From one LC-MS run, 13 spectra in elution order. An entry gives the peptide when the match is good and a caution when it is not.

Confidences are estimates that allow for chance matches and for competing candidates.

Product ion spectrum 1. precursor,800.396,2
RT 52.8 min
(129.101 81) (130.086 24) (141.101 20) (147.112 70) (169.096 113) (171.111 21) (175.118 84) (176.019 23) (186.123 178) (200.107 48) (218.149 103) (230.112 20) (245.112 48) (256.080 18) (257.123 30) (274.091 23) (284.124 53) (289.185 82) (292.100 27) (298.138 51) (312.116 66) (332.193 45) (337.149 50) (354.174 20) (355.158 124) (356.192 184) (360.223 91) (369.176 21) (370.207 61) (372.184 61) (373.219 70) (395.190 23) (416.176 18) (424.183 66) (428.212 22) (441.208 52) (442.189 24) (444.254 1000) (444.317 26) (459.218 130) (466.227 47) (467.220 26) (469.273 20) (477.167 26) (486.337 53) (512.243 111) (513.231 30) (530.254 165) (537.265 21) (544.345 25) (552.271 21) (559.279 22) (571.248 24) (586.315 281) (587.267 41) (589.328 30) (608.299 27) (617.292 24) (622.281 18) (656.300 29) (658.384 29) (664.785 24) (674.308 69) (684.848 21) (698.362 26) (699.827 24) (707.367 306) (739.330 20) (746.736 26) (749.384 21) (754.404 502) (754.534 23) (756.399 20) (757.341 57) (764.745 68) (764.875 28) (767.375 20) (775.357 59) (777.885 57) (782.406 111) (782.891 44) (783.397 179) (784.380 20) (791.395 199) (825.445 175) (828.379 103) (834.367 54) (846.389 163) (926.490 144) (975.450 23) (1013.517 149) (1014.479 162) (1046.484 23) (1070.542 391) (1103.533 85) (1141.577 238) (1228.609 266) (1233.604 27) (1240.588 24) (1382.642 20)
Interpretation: unassigned

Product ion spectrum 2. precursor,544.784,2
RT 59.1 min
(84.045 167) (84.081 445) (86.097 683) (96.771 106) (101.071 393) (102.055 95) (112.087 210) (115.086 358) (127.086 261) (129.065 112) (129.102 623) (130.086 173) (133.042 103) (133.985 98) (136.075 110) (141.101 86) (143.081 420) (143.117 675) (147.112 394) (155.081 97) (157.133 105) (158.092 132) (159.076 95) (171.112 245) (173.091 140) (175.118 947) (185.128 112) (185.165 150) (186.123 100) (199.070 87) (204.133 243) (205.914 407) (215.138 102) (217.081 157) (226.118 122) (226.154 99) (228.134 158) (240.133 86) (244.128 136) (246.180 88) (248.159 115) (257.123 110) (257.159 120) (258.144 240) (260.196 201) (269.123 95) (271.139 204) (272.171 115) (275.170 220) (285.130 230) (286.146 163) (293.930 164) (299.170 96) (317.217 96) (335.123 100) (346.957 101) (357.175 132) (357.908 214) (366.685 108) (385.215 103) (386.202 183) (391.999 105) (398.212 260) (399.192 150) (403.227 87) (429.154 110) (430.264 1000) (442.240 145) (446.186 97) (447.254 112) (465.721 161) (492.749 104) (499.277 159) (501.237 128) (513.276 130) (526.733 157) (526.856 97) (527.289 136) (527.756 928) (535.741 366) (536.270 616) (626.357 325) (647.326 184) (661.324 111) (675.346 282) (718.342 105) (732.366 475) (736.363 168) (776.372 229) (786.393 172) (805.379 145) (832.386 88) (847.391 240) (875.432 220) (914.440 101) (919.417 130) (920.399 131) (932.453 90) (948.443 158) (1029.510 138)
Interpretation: [Carbamidomethyl]-RVEALC[Carbamidomethyl]QR (uncertain)
What each peak is: y1+ at 175.118 | L/I immonium at 86.097 | prec-NH3++ at 536.270 | Q immonium at 101.071 | b5+ at 626.357 | y6+ at 776.372 | y7+ at 875.432 | R-NH3 immonium at 112.087 | y5+ at 647.326 | b6+ at 786.393 | E-H2O immonium at 84.045 | y2-NH3+ at 286.146 | b3+ at 442.240 | y1-NH3+ at 158.092 | b4+ at 513.276 | C(cam) immonium at 133.042 | b7+ at 914.440 | y3-NH3+ at 446.186 | E immonium at 102.055

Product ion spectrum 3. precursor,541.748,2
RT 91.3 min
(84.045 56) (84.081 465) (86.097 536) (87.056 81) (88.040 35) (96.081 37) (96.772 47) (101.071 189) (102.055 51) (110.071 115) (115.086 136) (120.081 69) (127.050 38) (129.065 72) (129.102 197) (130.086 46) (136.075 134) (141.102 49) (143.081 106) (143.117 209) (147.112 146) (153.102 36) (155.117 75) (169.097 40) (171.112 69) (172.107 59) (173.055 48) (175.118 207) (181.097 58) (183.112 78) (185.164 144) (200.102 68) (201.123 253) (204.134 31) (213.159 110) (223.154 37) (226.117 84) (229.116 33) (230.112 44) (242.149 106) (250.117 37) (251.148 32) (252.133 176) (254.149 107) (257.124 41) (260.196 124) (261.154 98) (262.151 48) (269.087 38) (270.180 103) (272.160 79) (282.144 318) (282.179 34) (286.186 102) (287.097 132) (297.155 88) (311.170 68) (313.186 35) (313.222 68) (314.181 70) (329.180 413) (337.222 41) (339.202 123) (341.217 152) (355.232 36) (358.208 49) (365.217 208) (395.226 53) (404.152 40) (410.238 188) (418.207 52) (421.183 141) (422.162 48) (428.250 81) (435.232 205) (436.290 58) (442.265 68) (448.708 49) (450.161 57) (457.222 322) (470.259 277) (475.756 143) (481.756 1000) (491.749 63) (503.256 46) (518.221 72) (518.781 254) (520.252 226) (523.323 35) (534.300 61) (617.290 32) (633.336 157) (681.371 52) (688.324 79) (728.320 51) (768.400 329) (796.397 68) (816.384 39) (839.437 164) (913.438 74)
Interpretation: N[Deamidated]GNYIVC[Carbamidomethyl]NK (probable)
Chemical formula: C45H71N13O16S; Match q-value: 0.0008; Order taken from the database: N1-G2
What each peak is: L/I immonium at 86.097 | K-NH3 immonium at 84.081 | y4+ at 520.252 | y1-H2O+ at 129.102 | y5+ at 633.336 | y1+ at 147.112 | y3+ at 421.183 | Y immonium at 136.075 | b3+ at 287.097 | y2+ at 261.154 | N immonium at 87.056 | y6+ at 796.397 | b4+ at 450.161 | b2+ at 173.055 | a4+ at 422.162 | y1-NH3+ at 130.086 | b3-H2O+ at 269.087 | a1+ at 88.040

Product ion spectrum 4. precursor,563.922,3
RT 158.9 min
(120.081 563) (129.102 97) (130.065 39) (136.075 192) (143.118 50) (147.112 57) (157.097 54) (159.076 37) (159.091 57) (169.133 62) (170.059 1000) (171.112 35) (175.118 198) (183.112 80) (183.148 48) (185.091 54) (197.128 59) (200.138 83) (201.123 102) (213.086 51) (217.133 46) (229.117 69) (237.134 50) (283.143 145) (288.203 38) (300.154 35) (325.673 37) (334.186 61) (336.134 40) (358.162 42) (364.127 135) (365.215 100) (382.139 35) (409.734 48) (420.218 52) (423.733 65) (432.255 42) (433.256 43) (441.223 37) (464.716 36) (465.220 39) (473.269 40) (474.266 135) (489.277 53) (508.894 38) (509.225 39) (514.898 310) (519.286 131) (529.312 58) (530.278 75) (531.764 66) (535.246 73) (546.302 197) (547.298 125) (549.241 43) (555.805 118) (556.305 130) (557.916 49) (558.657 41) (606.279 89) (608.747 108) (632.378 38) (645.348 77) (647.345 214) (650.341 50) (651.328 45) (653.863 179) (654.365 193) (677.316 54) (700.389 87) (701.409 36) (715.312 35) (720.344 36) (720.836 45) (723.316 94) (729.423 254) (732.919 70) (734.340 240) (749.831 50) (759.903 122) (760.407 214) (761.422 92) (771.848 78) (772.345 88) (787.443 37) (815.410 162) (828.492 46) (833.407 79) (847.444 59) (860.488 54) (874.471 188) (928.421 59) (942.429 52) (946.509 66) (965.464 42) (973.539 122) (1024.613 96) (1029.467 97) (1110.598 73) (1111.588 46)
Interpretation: FPSFSQGLAQDPTTR plus a calcium ion in place of two protons (+37.947 Da), site not determined (outside chance)
What each peak is: F immonium at 120.081 | y14+++ at 514.898 | y1+ at 175.118 | y4+ at 474.266 | y13++ at 723.316 | y11++ at 606.279 | y14++ isotope at 772.345 | y14++ at 771.848 | prec-H2O+++ at 557.916 | a2+ at 217.133

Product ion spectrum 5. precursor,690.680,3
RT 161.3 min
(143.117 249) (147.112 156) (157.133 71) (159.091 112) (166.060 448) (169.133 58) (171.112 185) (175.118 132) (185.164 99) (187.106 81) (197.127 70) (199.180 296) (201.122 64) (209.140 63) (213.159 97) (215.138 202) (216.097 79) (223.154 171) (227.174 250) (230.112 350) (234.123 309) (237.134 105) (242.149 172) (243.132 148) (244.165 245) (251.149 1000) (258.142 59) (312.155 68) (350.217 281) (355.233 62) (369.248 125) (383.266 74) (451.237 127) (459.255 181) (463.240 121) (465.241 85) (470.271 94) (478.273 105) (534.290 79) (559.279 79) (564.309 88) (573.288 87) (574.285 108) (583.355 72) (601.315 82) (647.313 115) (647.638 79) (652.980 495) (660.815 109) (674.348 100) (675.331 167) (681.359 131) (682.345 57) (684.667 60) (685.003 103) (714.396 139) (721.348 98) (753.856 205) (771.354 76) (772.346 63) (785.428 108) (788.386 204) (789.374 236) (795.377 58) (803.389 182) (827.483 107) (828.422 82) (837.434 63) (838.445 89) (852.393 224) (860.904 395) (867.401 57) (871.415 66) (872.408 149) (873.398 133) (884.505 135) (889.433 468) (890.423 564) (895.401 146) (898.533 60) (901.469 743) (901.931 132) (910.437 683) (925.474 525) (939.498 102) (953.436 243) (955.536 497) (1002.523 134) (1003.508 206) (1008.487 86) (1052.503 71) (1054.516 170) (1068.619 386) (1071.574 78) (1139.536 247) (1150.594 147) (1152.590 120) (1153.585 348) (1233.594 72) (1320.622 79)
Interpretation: IHVDVWSGNHPFFTGTQK (secure)
Chemical formula: C96H136N26O26; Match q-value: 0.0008; Order taken from the database: G8-N9, T14-Q17
What each peak is: b2+ at 251.149 | y16++ at 910.437 | y8+ at 925.474 | y17+++ at 652.980 | y15++ at 860.904 | b3+ at 350.217 | y15-NH3++ at 852.393 | y13++ at 753.856 | y14++ at 803.389 | a2+ at 223.154 | y1+ at 147.112 | y16-NH3++ at 901.931 | y6+ at 681.359 | y8++ at 463.240 | W immonium at 159.091 | y12++ at 660.815 | prec-NH3+++ at 685.003 | b5+ at 564.309 | b9+ at 1008.487 | b4+ at 465.241 | y7+ at 828.422 | y12+ at 1320.622 | y5+ at 534.290 | y11+ at 1233.594 | prec-H2O+++ at 684.667 | y2-NH3+ at 258.142

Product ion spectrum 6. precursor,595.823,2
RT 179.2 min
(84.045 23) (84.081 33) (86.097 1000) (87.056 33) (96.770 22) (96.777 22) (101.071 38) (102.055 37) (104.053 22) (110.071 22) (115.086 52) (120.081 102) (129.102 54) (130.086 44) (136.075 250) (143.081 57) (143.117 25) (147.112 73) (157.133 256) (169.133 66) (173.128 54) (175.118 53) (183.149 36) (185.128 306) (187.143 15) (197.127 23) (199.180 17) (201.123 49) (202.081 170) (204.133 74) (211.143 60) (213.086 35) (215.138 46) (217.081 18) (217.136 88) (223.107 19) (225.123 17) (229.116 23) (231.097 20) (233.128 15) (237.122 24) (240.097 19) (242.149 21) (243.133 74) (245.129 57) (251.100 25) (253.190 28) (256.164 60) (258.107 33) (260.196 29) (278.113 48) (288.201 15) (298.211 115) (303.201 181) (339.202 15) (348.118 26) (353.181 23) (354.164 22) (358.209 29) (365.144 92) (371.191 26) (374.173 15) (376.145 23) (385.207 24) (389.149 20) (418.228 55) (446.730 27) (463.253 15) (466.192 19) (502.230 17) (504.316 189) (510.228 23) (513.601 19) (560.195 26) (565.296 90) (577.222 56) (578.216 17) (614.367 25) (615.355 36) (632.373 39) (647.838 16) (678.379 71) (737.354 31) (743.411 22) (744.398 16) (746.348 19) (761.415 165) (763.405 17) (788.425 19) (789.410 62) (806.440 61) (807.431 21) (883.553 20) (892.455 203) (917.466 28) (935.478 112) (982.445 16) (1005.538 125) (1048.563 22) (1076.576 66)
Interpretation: unidentified

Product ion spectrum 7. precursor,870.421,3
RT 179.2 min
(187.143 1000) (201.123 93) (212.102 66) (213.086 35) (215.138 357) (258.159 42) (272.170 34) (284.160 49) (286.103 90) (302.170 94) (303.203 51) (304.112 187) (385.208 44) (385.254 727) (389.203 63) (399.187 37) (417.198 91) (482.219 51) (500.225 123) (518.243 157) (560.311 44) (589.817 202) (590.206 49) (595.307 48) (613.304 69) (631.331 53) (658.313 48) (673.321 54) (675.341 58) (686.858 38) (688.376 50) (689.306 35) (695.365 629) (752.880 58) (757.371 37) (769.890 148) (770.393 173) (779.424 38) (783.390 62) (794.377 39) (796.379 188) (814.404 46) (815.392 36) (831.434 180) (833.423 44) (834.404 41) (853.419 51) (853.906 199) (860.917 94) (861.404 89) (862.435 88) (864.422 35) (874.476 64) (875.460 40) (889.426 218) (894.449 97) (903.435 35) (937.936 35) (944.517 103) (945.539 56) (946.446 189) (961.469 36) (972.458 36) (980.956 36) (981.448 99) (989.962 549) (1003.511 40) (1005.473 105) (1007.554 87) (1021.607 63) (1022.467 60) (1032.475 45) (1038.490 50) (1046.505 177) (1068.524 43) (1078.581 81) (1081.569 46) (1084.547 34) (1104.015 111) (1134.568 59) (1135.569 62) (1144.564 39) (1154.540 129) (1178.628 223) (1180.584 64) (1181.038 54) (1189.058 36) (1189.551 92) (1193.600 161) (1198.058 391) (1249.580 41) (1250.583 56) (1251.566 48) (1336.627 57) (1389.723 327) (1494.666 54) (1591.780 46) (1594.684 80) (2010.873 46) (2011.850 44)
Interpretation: TISTDISNADSDPNPHIW[Dioxidation]LDPIR (probable)
Chemical formula: C112H173N31O41; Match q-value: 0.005; Order taken from the database: T1-I2, P13-N14, W18-D20, P21-R23
What each peak is: a2+ at 187.143 | y3+ at 385.254 | y11++ at 695.365 | y17++ at 989.962 | y21++ at 1198.058 | b2+ at 215.138 | y11+ at 1389.723 | y9+ at 1178.628 | y15++ at 889.426 | y9++ at 589.817 | y14++ at 853.906 | y16++ at 946.446 | int STD at 304.112 | y6+ at 831.434 | y18++ at 1046.505 | b5+ at 518.243 | y20++ at 1154.540 | y19++ at 1104.015 | y7+ at 944.517 | y17-NH3++ at 981.448 | b3+ at 302.170 | int IS at 201.123 | y21-NH3++ at 1189.551 | int ISTD at 417.198 | int STD-H2O at 286.103 | int PN at 212.102 | y12++ at 752.880 | b6+ at 631.331 | b3-H2O+ at 284.160 | y8+ at 1081.569 | y13+ at 1591.780 | b4-H2O+ at 385.208 | int PHIW[Dioxidation]LD at 794.377 | y21-H2O++ at 1189.058 | y17-H2O++ at 980.956 | int DP at 213.086 | prec-H2O+++ at 864.422 | b9+ at 903.435 | y16-NH3++ at 937.936

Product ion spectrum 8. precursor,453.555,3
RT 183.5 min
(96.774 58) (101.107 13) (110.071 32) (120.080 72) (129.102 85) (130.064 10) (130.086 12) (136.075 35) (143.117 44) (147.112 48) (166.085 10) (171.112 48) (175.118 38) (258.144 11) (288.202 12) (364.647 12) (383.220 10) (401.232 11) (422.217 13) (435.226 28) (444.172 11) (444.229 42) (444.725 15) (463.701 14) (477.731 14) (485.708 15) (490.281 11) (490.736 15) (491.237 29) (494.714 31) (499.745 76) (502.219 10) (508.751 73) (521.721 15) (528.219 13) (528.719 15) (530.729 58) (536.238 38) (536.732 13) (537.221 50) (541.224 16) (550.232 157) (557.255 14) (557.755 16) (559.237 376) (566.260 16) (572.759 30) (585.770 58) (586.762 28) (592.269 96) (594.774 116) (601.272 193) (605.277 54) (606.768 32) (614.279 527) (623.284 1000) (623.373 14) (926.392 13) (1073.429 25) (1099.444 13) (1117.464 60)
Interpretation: LGGDEFVLLTEK with a calcium ion in place of two protons (+37.947 Da) (unlocalised) (probable)
What each peak is: y11++ at 623.284 | y11-H2O++ at 614.279 | y10++ at 594.774 | y1-H2O+ at 129.102 | y8-H2O++ at 499.745 | y8++ at 508.751 | F immonium at 120.080 | y10-H2O++ at 585.770 | y1+ at 147.112 | b2+ at 171.112 | a2+ at 143.117 | y9-NH3++ at 557.755 | y9++ at 566.260 | y9-H2O++ at 557.255 | K immonium at 101.107 | y1-NH3+ at 130.086 | y2-H2O+ at 258.144 | y4+ at 490.281

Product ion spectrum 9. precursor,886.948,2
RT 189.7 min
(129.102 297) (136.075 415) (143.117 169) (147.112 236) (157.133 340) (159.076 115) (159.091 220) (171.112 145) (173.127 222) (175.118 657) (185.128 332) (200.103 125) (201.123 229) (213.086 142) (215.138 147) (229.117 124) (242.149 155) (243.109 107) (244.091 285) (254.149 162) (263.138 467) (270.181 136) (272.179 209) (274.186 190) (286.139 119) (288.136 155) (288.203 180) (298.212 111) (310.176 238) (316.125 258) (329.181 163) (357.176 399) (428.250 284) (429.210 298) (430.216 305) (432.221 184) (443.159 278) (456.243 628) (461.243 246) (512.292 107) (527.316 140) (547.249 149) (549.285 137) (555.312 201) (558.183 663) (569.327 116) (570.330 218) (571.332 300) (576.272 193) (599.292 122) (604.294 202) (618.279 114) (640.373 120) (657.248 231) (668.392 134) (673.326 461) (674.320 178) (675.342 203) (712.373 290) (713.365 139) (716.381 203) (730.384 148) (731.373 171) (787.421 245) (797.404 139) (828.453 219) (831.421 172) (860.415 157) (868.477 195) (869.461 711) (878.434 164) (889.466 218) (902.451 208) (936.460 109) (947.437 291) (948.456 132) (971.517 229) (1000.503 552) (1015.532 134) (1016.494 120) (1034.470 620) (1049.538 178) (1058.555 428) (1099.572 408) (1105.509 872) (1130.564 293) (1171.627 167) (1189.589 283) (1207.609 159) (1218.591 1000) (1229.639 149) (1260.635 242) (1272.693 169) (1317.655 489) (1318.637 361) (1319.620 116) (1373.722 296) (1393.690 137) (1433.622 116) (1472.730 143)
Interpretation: VN[Deamidated]AGLVLASSELADEGAR (secure)
Chemical formula: C74H125N21O29; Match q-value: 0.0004; Order taken from the database: V1-A3, G4-L5, E15-A17
What each peak is: y12+ at 1218.591 | y11+ at 1105.509 | y1+ at 175.118 | b5+ at 456.243 | y10+ at 1034.470 | y13+ at 1317.655 | int N[Deamidated]AGL at 357.176 | y9+ at 947.437 | int N[Deamidated]AG at 244.091 | a5+ at 428.250 | b6+ at 555.312 | y4+ at 432.221 | y7+ at 731.373 | prec-NH3++ at 878.434 | y8+ at 860.415 | int AGL at 242.149 | y5+ at 547.249 | a6+ at 527.316 | y7-H2O+ at 713.365 | int GLV at 270.181 | b7+ at 668.392 | b3+ at 286.139 | y6+ at 618.279

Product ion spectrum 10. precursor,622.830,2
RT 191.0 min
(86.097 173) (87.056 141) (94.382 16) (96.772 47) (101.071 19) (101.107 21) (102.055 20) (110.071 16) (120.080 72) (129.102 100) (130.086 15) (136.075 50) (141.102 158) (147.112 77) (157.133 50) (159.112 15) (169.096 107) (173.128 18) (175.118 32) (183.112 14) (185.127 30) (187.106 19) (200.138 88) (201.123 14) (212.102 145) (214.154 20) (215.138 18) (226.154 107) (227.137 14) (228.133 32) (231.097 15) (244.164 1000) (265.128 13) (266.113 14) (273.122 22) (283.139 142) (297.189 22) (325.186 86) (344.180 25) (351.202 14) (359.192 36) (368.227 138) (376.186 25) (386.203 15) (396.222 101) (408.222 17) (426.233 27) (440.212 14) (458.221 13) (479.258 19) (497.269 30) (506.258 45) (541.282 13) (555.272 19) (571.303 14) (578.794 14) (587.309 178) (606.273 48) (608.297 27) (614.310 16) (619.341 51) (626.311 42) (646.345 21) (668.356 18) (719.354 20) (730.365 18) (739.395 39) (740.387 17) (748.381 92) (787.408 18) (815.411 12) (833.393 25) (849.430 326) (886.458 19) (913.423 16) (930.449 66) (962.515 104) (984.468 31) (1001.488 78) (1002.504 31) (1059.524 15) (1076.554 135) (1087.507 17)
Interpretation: not identified

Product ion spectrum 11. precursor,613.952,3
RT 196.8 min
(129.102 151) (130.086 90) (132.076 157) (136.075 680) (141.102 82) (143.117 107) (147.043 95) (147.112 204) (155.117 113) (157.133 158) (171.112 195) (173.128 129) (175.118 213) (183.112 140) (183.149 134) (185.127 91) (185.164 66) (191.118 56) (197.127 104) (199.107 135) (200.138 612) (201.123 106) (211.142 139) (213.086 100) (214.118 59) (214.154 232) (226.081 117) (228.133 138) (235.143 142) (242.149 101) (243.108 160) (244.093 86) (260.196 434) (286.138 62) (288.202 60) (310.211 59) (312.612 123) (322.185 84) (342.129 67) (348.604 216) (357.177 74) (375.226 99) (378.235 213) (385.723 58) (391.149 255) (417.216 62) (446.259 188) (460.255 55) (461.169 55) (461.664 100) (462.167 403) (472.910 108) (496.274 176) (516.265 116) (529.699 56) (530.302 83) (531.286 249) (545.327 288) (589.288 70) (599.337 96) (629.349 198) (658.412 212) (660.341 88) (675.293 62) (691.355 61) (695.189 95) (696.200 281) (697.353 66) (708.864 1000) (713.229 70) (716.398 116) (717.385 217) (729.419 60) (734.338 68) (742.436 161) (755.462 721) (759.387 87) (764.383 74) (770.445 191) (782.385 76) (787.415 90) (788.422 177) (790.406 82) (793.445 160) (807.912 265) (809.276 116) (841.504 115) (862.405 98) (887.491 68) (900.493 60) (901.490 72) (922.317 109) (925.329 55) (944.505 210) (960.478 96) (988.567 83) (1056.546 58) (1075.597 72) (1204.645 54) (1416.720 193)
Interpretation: NQGGLGDINYPLVADLK with an iron(III) ion in place of three protons (+52.911 Da) (unlocalised) (probable)
What each peak is: y7+ at 755.462 | Y immonium at 136.075 | y2+ at 260.196 | y5+ at 545.327 | y7++ at 378.235 | y6+ at 658.412 | y1+ at 147.112 | y4+ at 446.259 | int PLVAD at 496.274 | b2+ at 243.108 | y1-H2O+ at 129.102 | int GGL at 228.133 | b2-NH3+ at 226.081 | b9+ at 922.317 | y3+ at 375.226 | b7+ at 695.189 | y1-NH3+ at 130.086 | int VAD at 286.138 | int PLV at 310.211

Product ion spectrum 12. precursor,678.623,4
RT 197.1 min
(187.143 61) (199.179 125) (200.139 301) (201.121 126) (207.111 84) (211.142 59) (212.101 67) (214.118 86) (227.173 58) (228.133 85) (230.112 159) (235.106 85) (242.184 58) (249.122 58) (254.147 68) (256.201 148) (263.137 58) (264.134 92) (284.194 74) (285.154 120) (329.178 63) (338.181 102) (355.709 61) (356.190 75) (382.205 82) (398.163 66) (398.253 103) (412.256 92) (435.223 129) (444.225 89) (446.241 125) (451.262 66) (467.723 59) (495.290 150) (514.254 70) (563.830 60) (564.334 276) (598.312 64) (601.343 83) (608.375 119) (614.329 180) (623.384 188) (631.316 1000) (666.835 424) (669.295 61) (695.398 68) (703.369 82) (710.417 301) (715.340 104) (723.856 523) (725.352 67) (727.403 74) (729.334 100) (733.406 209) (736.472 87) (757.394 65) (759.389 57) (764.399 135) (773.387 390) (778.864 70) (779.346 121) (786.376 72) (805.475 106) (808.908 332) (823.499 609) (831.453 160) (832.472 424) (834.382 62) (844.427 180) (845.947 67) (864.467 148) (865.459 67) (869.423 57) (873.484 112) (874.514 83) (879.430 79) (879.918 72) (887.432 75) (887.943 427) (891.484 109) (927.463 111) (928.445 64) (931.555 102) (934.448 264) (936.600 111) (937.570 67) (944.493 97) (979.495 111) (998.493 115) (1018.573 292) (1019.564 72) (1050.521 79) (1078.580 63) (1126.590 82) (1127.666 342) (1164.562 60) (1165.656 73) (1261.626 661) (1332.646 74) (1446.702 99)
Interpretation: SLKPGGLGLISAAVNAPNADHIYLYR at M+1 (secure)
Chemical formula: C123H196N34O35; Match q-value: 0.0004; Order taken from the database: S1-L2, K3-G8, Y25-R26
What each peak is: y10++ at 631.316 | y10+ at 1261.626 | b9+ at 823.499 | y12++ at 723.856 | y16++ at 887.943 | y11++ at 666.835 | y13++ at 773.387 | y14++ at 808.908 | b8+ at 710.417 | y4+ at 614.329 | y15++ at 844.427 | int SAA at 230.112 | int PGGLGL at 495.290 | y6+ at 864.467 | b2+ at 201.121 | int LI-CO at 199.179 | int AVN at 285.154 | y7+ at 979.495 | y12-NH3++ at 715.340 | y2+ at 338.181 | y12+ at 1446.702 | y17++ at 944.493 | b9++ at 412.256 | int VN at 214.118 | int GGL at 228.133 | int VNAP at 382.205 | y16-NH3++ at 879.430 | y8+ at 1050.521 | int AAVN at 356.190 | y11+ at 1332.646 | int LGL at 284.194 | y5+ at 727.403 | int PN at 212.101 | y3+ at 451.262 | int PNAD at 398.163 | int SAAV at 329.178 | b8++ at 355.709 | y9+ at 1164.562 | int LK at 242.184 | int LI at 227.173

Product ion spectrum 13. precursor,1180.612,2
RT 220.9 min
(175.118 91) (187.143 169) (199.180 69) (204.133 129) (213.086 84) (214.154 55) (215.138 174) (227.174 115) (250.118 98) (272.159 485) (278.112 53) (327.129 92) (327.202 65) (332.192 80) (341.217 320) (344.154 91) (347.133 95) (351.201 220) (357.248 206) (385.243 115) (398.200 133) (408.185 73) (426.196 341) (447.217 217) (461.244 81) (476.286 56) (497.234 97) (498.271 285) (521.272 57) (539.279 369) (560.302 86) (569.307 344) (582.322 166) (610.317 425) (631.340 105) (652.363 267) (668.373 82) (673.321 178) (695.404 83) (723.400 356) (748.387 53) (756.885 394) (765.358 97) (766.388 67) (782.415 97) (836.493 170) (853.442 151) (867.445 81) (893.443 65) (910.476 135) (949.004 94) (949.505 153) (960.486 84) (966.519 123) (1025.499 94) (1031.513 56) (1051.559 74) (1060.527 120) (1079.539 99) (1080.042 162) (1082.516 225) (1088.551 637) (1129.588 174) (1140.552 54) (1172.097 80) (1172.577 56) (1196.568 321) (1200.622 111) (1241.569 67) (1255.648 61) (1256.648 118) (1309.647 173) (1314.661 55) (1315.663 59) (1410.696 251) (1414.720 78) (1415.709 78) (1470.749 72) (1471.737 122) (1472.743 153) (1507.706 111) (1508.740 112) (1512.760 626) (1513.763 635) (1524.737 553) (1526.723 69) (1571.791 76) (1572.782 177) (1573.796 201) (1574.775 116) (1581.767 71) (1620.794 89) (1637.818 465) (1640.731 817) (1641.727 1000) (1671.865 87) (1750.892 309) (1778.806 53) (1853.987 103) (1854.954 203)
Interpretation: unassigned

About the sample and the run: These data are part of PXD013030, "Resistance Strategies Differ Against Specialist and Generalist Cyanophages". The sample: organism: Synechococcus; treatment: cyanophage infection. The proteins underwent trypsin digestion. Instrument used: Q Exactive. Fragmentation used: HCD.